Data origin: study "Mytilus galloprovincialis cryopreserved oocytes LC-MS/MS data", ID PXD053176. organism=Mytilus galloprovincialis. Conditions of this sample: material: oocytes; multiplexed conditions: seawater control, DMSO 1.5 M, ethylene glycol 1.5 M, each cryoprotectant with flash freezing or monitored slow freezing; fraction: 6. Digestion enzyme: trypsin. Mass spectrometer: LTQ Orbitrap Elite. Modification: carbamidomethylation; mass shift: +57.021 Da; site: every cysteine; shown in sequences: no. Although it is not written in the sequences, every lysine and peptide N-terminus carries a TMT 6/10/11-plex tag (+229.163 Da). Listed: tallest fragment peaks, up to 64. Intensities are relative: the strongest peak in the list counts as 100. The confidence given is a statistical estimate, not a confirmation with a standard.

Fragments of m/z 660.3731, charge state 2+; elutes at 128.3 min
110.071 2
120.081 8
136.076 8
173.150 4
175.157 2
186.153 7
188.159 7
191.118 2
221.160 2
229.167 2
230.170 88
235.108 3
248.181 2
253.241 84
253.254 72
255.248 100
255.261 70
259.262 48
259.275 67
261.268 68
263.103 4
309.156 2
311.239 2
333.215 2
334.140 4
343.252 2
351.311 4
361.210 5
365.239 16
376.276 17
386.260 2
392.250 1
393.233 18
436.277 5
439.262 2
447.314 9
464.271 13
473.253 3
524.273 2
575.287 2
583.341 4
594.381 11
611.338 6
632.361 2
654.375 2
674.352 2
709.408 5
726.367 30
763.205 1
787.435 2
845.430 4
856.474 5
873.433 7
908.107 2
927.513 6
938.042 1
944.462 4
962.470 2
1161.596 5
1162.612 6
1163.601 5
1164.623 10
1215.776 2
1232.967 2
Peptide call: YAFDFAK (confidence 99%)
Mods: only the fixed ones
Molecular formula: C59[13C]8H96N10[15N]2O15
Error: -0.8 ppm
Explained intensity: 29%
Backbone bonds with an ion: 6 of 6
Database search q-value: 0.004
Organism: Mytilus galloprovincialis
Measured neutral mass: 1318.732 Da
Explained peaks:
ion	m/z
y1	376.276
y2	447.314
y3	594.381
y4	709.408
y5	856.474
y6	927.513
b1	393.233
b2	464.271
b3	611.338
b4	726.367
b5	873.433
a1	365.239
a2	436.277
a3	583.341
imm. F	120.081
imm. Y	136.076
cleaved tag	230.170